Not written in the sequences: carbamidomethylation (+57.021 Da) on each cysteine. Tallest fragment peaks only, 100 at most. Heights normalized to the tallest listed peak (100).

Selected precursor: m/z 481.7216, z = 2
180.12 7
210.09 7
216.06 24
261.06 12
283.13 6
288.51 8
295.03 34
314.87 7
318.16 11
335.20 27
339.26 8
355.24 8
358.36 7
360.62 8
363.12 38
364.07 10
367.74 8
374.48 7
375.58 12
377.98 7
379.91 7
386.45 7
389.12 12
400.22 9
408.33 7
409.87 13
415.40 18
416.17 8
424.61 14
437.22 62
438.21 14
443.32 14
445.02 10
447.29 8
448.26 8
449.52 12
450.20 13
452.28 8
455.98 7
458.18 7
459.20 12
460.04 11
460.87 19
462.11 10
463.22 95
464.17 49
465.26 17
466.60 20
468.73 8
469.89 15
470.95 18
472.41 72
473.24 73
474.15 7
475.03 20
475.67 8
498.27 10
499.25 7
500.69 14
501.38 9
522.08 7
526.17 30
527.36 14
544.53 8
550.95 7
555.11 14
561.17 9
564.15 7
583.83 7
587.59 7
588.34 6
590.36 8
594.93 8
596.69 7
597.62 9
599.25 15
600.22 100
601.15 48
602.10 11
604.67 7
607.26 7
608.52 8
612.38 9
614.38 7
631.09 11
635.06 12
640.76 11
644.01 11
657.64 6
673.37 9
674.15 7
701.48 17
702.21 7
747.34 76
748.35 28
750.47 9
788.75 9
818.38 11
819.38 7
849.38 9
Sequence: SGAFYFDR
Match probability: 99%
Intensity explained: 34%; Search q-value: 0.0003; Precursor neutral mass: 961.429 Da; Order not shown by the fragments: S1-G2, F6-R8
Fragment assignments: 216.06: b3 | 363.12: b4 | 364.07: b4 isotope | 409.87: y6++ | 437.22: y3 | 438.21: y3 isotope | 472.41: prec-H2O++ | 526.17: b5 | 527.36: b5 isotope | 600.22: y4 | 601.15: y4 isotope | 747.34: y5 | 748.35: y5 isotope | 818.38: y6 | 819.38: y6 isotope

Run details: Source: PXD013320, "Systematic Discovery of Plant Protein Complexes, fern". Species of origin: Ceratopteris richardii. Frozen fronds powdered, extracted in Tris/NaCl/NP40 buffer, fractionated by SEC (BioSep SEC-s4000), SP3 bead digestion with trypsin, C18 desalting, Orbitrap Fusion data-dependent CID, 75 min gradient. The enzyme used for digestion was trypsin. The data come from Orbitrap Fusion. Fragment m/z values are accurate only to about 0.5.